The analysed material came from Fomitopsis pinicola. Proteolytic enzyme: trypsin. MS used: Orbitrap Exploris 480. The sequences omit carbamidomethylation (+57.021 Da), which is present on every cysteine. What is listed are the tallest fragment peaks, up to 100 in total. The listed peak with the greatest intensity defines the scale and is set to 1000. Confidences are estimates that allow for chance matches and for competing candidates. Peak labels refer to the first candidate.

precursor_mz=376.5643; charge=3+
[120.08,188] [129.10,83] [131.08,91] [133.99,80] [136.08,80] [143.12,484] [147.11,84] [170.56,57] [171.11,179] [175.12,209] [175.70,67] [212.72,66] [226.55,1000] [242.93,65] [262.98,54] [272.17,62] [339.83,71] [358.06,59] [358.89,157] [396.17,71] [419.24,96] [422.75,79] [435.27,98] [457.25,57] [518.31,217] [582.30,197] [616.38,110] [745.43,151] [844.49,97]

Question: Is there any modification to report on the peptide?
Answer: No.

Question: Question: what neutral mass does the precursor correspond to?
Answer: M = (m/z − 1.00728) × 3 = 1126.671 Da.

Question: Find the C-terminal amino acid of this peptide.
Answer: Arginine, R.

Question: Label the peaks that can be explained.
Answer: y(1)+ 175.12 | y(5)+ 616.38 | y(7)+ 844.49 | y(7)++ 422.75 | b(2)+ 171.11 | a(2)+ 143.12

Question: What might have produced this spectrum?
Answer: IGIVEEAIKR (confidence 0.99)